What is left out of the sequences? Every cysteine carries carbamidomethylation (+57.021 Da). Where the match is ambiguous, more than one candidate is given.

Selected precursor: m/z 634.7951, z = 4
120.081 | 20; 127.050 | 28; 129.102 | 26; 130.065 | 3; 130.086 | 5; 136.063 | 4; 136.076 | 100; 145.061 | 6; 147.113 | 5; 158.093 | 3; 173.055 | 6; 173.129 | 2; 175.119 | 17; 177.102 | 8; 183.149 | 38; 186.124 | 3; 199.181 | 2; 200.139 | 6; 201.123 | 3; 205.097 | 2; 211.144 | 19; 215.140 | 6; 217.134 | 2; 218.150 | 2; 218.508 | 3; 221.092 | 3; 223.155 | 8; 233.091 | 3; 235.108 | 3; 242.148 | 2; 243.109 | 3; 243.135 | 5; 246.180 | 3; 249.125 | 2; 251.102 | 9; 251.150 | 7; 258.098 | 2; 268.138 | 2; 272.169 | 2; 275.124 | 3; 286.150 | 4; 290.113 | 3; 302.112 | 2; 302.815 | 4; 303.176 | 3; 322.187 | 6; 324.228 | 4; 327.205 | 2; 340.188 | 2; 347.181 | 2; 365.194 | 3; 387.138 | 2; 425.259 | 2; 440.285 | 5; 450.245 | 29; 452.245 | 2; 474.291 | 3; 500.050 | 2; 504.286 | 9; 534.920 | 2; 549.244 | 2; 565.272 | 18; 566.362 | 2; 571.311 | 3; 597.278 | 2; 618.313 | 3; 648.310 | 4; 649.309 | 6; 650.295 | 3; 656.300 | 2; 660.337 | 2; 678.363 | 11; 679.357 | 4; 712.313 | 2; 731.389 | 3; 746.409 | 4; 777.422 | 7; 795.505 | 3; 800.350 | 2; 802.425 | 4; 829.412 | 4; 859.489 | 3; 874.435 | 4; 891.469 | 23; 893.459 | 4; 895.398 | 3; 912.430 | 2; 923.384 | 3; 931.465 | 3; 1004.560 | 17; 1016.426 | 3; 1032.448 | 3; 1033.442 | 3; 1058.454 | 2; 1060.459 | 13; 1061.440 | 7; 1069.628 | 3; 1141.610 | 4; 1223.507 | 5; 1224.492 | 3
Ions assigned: y1 (175.12) | y2 (303.18) | y3 (450.25) | y4 (565.27) | y5 (678.36) | y6 (777.42) | y7 (891.47) | y8 (1004.56) | y9 (1141.61) | y9++ (571.31) | b2 (173.06) | b15+++ (549.24) | y1-NH3 (158.09) | y2-NH3 (286.15) | y5-H2O (660.34) | y7-NH3 (874.44) | a2 (145.06) | internal YG (221.09) | internal HL-CO (223.16) | internal HL (251.15) | internal HH (275.12) | internal LNV (327.21) | internal HLN (365.19) | internal LNVL (440.29) | Imm-F (120.08) | Imm-Y (136.08)
Candidate: GDYGGYRDESGTHHLNVLDFQR
Match confidence: probable
Mods: none | Theoretical neutral mass: 2535.1527 Da | Mass error: -0.6 ppm | Share of listed intensity explained: 46% | Bonds covered: 10 of 21 | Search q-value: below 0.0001 | Observed mass: 2535.151 Da

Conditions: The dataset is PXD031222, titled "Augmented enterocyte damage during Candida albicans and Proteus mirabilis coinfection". Species listed for the study: Candida albicans and Proteus mirabilis HI4320. Experimental condition: strain: HI4320; medium: KBM cell culture medium; treatment: none (unconditioned medium); time: 5 h. Digest: trypsin. Data acquired on Q Exactive HF.